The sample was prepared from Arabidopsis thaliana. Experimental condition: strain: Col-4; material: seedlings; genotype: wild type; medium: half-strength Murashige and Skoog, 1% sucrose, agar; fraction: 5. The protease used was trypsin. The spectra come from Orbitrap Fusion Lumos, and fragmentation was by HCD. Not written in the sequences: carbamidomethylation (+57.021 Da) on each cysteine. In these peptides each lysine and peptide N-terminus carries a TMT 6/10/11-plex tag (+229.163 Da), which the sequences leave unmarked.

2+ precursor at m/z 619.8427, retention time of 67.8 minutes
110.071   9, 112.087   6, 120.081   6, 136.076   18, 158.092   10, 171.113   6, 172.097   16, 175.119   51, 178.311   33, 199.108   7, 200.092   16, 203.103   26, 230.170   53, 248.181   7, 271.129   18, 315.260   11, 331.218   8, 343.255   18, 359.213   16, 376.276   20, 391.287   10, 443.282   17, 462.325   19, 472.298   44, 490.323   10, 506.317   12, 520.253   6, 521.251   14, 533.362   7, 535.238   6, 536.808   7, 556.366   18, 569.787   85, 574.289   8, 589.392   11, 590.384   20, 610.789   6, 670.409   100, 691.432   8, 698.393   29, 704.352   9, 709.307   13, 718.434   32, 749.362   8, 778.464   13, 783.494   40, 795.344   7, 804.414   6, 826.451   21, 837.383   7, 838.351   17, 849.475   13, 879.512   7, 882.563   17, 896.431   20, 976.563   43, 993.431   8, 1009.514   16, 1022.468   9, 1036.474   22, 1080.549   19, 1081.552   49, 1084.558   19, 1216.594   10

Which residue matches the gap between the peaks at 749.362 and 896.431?
The separation is 147.069, consistent with phenylalanine (F) at residue mass 147.068.

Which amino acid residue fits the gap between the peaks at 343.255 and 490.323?
The gap is 147.068, which matches phenylalanine (F), residue mass 147.068.

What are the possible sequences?
LFVEMSQR 0.99

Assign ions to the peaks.
mz,ion
175.119,y1 +R
521.251,y4 +MSQ
749.362,y6 +VE
896.431,y7 +F
343.255,b1 +L
490.323,b2 +F
589.392,b3 +V
718.434,b4 +E
849.475,b5 +M
158.092,y1-NH3
315.260,a1
462.325,a2
112.087,R-NH3 immonium
120.081,F immonium
230.170,tag ion

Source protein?
Probable polyamine oxidase 5 (PAO5, Q9SU79), residues 330 to 337 (other genes whose proteins hold it: 2).

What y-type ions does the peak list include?
y1, y4, y6 and y7.

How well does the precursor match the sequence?
The calculated m/z comes out at 619.8419, for an error of +1.3 ppm.

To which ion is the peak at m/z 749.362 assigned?
At m/z 749.362: y6, corresponding to the last 6 residues (VEMSQR), charge 1+.